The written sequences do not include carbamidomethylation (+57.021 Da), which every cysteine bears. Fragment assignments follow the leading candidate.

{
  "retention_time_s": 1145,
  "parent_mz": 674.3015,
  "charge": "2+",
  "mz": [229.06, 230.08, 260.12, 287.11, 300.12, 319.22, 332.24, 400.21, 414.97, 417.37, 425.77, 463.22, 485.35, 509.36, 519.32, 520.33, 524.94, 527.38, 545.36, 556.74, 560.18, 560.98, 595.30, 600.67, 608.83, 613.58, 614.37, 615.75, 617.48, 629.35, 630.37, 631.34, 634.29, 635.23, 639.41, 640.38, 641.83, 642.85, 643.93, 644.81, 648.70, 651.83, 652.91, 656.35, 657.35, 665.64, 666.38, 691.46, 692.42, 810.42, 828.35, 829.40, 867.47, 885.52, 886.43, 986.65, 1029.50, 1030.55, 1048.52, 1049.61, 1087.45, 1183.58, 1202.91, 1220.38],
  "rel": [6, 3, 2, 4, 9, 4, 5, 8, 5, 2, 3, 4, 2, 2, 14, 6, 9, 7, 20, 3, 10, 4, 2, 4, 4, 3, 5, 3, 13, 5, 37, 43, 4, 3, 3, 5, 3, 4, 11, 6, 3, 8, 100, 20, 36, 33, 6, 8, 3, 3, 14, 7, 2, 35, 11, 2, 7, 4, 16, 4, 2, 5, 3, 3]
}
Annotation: y3+ +TAK at 319.22, y5+ +AE at 519.32, y6+ +D at 634.29, y7+ +G at 691.46, y8+ +H at 828.35, y9+ +G at 885.52, y10+ +Y at 1048.52, y10++ at 524.94, y11++ +A at 560.18, y12++ +N at 617.48, b2+ +[Carbamyl]-AN at 229.06, b3+ +A at 300.12, b4+ +Y at 463.22, b6+ +GH at 657.35, b8+ +GD at 829.40, b10+ +AE at 1029.50, y8-H2O+ at 810.42, y9-H2O+ at 867.47, b6-H2O+ at 639.41, b6-NH3+ at 640.38, b12-H2O+ at 1183.58, a6+ at 629.35, parent-H2O++ at 665.64, y7+ isotope at 692.42, y9+ isotope at 886.43, y10+ isotope at 1049.61
Interpretation: [Carbamyl]-ANAYGHGDAETAK
Conf.: 0.90
Runners-up: none found
Precursor mass error: +2.5 ppm; Explained intensity: 43%; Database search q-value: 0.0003; Protein's organism: Bacillus subtilis; Measured neutral mass: 1346.588 Da; Stretches of unproven order: A9-E10, T11-K13

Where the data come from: The origin of the sample is Bacillus subtilis subsp. subtilis str. 168. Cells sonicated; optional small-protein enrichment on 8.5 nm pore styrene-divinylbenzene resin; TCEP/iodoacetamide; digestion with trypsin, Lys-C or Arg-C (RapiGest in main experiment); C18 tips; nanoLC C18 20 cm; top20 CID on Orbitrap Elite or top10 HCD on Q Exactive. Sample conditions: strain: 168 trp+; material: cells; extract: Lys-C digest; method: LTQ Orbitrap Elite, CID. Digest: trypsin. For these spectra the fragmentation method was CID. Fragment masses are of low resolution, good to about 0.5 m/z.